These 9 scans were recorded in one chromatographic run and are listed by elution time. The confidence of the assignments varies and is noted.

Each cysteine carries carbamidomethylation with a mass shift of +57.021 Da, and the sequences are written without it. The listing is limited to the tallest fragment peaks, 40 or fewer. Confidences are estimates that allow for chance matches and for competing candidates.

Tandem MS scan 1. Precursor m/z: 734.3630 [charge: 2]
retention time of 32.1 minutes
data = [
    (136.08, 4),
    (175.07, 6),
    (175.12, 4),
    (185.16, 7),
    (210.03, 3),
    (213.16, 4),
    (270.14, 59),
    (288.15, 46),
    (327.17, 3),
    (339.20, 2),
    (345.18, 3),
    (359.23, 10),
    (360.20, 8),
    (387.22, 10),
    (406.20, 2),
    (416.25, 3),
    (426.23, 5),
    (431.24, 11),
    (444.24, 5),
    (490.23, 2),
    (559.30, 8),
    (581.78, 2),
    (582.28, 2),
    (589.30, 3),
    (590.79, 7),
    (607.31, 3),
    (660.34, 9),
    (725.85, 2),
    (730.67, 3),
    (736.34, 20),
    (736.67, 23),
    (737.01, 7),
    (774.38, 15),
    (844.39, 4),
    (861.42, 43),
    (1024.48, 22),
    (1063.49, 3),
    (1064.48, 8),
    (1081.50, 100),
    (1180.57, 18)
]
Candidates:
1. SSLVGYSNTQAANR 0.99
Identified fragments: imm. Y 136.08, b2 175.07, y1 175.12, int(LV-CO) 185.16, int(LV) 213.16, b3-H2O 270.14, b3 288.15, a4 359.23, y3 360.20, b4 387.22, a5 416.25, b5-H2O 426.23, y4 431.24, b5 444.24, y5 559.30, y11-H2O^2 581.78, y11-NH3^2 582.28, b6-H2O 589.30, y11^2 590.79, b6 607.31, y6 660.34, precursor-NH3^2 725.85, y7 774.38, y8-NH3 844.39, y8 861.42, y9 1024.48, y10-H2O 1063.49, y10-NH3 1064.48, y10 1081.50, y11 1180.57

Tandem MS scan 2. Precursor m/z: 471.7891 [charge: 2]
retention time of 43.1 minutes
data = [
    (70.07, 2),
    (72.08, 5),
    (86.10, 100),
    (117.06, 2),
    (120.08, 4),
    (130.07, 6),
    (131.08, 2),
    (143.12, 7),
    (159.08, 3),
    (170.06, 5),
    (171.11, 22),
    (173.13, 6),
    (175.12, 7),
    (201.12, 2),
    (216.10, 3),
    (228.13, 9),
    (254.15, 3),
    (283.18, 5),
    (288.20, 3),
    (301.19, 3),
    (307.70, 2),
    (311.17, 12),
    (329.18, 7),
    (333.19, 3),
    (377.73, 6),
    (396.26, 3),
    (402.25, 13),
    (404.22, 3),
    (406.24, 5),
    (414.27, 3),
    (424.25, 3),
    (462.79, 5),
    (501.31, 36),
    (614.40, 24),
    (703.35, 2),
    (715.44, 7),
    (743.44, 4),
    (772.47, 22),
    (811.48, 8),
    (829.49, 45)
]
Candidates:
1. LGGTIVNIR 0.99
Identified fragments: imm. V 72.08, imm. L/I 86.10, int(GT-CO) 131.08, a2 143.12, int(GT) 159.08, b2 171.11, y1 175.12, int(GGT) 216.10, b3 228.13, y2 288.20, a4 301.19, y5^2 307.70, b4-H2O 311.17, b4 329.18, y7-H2O^2 377.73, y3 402.25, y8-H2O^2 406.24, b5-H2O 424.25, precursor-H2O^2 462.79, y4 501.31, y5 614.40, y6 715.44, y7 772.47, y8-H2O 811.48, y8 829.49

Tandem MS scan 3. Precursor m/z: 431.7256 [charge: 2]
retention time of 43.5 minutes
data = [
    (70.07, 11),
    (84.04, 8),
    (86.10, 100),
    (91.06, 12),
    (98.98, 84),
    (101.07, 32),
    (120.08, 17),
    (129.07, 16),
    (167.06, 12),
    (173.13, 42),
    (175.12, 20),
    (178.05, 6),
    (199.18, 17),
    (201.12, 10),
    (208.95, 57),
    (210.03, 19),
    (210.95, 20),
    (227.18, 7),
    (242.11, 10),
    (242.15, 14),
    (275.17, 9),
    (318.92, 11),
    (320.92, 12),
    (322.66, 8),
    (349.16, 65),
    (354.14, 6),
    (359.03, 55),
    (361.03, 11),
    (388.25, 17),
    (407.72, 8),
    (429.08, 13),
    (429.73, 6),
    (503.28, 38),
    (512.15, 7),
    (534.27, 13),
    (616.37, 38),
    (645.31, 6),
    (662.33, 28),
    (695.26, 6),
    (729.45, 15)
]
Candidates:
1. SLQDMIR 0.40
Identified fragments: imm. Q-NH3 84.04, imm. L/I 86.10, imm. Q 101.07, a2 173.13, y1 175.12, b2 201.12, y5-H2O^2 322.66, y4 534.27, y5-NH3 645.31, y5 662.33

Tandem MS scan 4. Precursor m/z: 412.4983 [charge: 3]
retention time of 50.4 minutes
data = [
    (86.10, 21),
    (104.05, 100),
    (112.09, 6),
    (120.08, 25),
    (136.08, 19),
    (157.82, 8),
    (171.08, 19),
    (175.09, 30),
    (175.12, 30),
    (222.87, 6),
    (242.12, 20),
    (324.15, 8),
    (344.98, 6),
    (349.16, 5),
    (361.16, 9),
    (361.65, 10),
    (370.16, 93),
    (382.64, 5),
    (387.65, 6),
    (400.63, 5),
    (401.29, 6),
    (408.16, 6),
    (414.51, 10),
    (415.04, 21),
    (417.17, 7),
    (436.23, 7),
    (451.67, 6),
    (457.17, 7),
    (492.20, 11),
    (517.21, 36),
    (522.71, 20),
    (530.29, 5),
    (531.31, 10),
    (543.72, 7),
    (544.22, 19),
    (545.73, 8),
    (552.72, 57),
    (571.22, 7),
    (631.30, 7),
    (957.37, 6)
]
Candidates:
1. MAAEFPDNFR and a calcium ion in place of two protons (+37.947 Da), position not fixed by the fragments 0.90
Identified fragments: imm. M 104.05, imm. R-NH3 112.09, imm. F 120.08, a2 175.09, y1 175.12, y6-H2O^2 408.16, y6^2 417.17, y3 436.23, y8^2 517.21, y9-H2O^2 543.72, y9-NH3^2 544.22, y9^2 552.72

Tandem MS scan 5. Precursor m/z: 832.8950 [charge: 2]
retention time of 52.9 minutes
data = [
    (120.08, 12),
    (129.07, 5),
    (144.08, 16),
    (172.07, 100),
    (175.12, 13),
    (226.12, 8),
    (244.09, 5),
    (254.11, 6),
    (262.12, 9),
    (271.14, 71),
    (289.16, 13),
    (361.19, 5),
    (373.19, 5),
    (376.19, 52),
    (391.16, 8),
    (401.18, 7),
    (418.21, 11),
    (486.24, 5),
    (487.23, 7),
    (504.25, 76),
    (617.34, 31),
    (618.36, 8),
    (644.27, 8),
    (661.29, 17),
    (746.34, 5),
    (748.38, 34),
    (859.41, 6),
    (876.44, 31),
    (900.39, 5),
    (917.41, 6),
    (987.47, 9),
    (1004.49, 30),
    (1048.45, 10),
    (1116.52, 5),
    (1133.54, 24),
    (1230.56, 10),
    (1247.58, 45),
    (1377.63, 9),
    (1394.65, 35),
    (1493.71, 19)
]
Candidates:
1. [Carbamyl]-QVFNEQQMIQSNR 0.85
Identified fragments: imm. F 120.08, a1 144.08, b1 172.07, y1 175.12, int(NE) 244.09, b2-NH3 254.11, int(FN) 262.12, b2 271.14, y2 289.16, int(VFN) 361.19, y3 376.19, int(FNE) 391.16, b3-NH3 401.18, b3 418.21, y4-H2O 486.24, y4-NH3 487.23, y4 504.25, y5 617.34, b5-NH3 644.27, b5 661.29, y6 748.38, y7-NH3 859.41, y7 876.44, b7-NH3 900.39, b7 917.41, y8-NH3 987.47, y8 1004.49, b8 1048.45, y9-NH3 1116.52, y9 1133.54, y10-NH3 1230.56, y10 1247.58, y11-NH3 1377.63, y11 1394.65, y12 1493.71

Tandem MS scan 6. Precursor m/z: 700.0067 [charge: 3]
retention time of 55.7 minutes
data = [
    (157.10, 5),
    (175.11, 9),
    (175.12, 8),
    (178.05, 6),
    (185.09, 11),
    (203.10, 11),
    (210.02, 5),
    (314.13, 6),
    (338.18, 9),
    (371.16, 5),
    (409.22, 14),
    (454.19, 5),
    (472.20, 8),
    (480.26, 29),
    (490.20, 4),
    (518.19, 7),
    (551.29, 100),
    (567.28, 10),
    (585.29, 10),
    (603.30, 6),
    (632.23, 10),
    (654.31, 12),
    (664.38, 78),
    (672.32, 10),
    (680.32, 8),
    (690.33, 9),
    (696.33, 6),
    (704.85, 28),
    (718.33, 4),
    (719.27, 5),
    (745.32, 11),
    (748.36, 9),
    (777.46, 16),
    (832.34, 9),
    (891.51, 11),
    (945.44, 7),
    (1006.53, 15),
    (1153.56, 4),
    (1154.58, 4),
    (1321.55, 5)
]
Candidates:
1. TTEGTLSPSAM[Oxidation]DNLIAAAYR 0.99
Identified fragments: a2 175.11, y1 175.12, b2-H2O 185.09, b2 203.10, b3-H2O 314.13, y2 338.18, b4-H2O 371.16, y3 409.22, b5-H2O 472.20, y4 480.26, int(PSAM[Oxidation]D) 518.19, y5 551.29, b6-H2O 585.29, b6 603.30, int(PSAM[Oxidation]DN) 632.23, y6 664.38, b7-H2O 672.32, b7 690.33, y13-NH3^2 696.33, y13^2 704.85, y14^2 748.36, y7 777.46, y8 891.51, b10 945.44, y9 1006.53, y10 1153.56, b13 1321.55

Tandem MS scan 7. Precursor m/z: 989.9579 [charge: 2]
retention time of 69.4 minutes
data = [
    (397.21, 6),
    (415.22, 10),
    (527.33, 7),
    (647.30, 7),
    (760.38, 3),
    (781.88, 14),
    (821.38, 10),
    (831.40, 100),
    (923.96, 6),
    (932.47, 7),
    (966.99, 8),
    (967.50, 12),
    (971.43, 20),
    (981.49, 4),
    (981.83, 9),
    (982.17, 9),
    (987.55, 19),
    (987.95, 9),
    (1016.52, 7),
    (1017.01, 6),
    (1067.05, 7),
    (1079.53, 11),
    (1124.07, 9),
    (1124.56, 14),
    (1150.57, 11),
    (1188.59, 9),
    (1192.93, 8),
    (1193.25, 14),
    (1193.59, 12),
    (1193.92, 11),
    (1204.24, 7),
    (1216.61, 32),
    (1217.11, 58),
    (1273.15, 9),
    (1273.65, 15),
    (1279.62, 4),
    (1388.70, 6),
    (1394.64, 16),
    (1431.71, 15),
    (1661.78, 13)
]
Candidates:
1. GMEPGIDEAFTALAEQN[Deamidated]GK 0.80
2. GMEPGIDEAFTALAEQ[Deamidated]NGK 0.10
Identified fragments, assuming the first: int(EPGI) 397.21, y6 647.30, y7 760.38, y16^2 831.40, y9 932.47, y10 1079.53, y11 1150.57, y12 1279.62, y13 1394.64

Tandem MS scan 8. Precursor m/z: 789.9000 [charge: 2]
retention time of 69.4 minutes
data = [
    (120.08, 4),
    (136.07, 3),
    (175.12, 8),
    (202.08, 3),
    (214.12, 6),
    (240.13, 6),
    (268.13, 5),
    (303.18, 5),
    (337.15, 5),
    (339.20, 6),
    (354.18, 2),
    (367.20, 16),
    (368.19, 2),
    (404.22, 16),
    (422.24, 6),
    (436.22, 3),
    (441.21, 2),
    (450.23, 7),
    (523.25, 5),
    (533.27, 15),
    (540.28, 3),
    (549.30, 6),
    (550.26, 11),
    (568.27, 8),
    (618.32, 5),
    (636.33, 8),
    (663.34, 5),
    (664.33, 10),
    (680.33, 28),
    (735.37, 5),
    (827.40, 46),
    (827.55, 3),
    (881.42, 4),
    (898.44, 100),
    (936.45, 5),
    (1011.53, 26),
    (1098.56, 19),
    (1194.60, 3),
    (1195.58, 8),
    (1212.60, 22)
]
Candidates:
1. D[Dehydrated]GLVNSIAFFETQR 0.85
Identified fragments: imm. F 120.08, y1 175.12, int(NS) 202.08, int(VN) 214.12, a3 240.13, b3 268.13, y2 303.18, a4 339.20, b4 367.20, y3 404.22, y7-NH3^2 441.21, y4 533.27, a6 540.28, b6-H2O 550.26, b6 568.27, b7-NH3 664.33, y5 680.33, b8-NH3 735.37, y6 827.40, y7-NH3 881.42, y7 898.44, y8 1011.53, y9 1098.56, y10-NH3 1195.58, y10 1212.60

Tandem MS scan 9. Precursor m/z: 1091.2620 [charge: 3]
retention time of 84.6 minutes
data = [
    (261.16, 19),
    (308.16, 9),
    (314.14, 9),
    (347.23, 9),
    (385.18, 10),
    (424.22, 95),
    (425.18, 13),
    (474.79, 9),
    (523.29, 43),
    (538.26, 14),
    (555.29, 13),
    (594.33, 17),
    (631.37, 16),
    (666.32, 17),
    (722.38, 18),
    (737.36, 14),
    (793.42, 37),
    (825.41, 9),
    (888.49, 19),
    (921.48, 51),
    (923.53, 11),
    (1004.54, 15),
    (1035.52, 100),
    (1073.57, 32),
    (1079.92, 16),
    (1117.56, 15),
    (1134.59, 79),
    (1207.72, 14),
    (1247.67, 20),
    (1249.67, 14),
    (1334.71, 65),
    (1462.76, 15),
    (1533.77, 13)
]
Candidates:
1. LRQANAGLQAAKALTDNAQSLVNGAAQAVYNK with an M+2 precursor 0.80
Identified fragments: y2 261.16, int(QAN) 314.14, int(QANA) 385.18, y3 424.22, y4 523.29, y5 594.33, y6 722.38, y7 793.42, y9 921.48, y10 1035.52, y11-NH3 1117.56, y11 1134.59, y12 1247.67, y13 1334.71, y14 1462.76

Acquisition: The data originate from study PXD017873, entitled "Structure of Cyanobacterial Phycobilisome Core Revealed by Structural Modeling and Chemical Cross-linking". Sample organism: Synechocystis sp. PCC 6803 substr. GT-S. Sample details: treatment: BS3 chemical cross-linking. The protein sample was treated with trypsin for digestion. Instrument: Q Exactive HF.